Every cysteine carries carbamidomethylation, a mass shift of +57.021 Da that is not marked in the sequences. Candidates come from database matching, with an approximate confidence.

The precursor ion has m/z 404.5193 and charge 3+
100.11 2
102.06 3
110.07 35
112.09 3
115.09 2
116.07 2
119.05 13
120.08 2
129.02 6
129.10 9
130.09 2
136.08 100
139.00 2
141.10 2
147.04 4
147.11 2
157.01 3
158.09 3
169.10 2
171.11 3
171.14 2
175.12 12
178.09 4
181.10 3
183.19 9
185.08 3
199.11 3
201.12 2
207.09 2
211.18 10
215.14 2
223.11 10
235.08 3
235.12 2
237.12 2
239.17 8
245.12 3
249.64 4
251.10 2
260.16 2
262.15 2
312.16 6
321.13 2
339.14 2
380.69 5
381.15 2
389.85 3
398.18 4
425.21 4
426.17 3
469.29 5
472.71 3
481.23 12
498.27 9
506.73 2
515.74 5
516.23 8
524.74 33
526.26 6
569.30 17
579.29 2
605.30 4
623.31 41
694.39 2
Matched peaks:
mz,ion
175.12,y1 +R
262.15,y2 +S
425.21,y3 +Y
526.26,y4 +T
623.31,y5 +P
312.16,y5++
380.69,y6++ +H
481.23,y8++ +SN
524.74,y9++ +S
251.10,b2 +YS
158.09,y1-NH3
245.12,y2-NH3
605.30,y5-H2O
472.71,y8-NH3++
515.74,y9-H2O++
516.23,y9-NH3++
223.11,a2
171.11,PT-CO internal
181.10,PT-H2O internal
199.11,PT internal
235.12,HP internal
321.13,SNH-H2O internal
339.14,SNH internal
426.17,SSNH internal
110.07,imm(H)
112.09,imm(R-NH3)
136.08,imm(Y)
Putative peptide: YSSNHPTYSR
Probability correct: 0.99
Mods: none; Intensity explained: 67%; Organism: Brugia malayi; Neutral mass: 1210.536 Da; Order not shown by the fragments: S3-N4

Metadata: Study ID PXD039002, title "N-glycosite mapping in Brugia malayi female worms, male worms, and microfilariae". The material is from Brugia malayi. Experimental condition: material: whole worms; time: adult male; treatment: PNGase F deglycosylation in 18O water; extract: total tryptic peptides (no enrichment). Digestion of the proteins employed trypsin. Analysis was carried out on Q Exactive.